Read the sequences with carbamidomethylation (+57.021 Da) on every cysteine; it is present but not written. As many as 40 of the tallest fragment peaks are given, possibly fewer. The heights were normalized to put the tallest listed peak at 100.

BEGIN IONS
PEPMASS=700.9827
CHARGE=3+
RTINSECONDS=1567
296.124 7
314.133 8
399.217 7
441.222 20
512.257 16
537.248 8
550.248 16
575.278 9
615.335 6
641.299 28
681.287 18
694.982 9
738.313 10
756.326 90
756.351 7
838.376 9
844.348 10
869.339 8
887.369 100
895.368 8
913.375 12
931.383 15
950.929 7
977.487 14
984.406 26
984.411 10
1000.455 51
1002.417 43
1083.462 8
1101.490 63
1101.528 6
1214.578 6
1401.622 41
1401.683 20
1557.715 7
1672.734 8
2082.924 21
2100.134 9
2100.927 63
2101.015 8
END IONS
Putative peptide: EADLDHYSAVIMDEAHER, probability 99%
Calculated monoisotopic mass: 2099.9218 Da
Precursor mass error: +2.1 ppm
Share of listed intensity explained: 73%
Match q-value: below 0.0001
Observed mass: 2099.926 Da
Order not shown by the fragments: E1-A2, D3-L4, H16-R18
Annotated peaks:
y3	441.222
y4	512.257
y5	641.299
y6	756.326
y7	887.369
y8	1000.455
y13	1557.715
y14	1672.734
y16^2	950.929
b6	681.287
b7	844.348
b8	931.383
b9	1002.417
b10	1101.490
b11	1214.578
y6-18	738.313
b8-18	913.375
b9-18	984.406
b10-18	1083.462
precursor-18^3	694.982
precursor	2100.927

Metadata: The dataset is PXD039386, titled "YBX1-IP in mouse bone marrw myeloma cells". Sample organism: Mus musculus. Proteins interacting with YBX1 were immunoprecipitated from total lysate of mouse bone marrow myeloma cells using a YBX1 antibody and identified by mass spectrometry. Experimental condition: material: bone marrow myeloma cells; treatment: immunoprecipitation with anti-YBX1 antibody; extract: YBX1 immunoprecipitate, in-gel trypsin digest. Peptides were produced with trypsin as the protease. Data were collected with CID fragmentation on Q Exactive HF.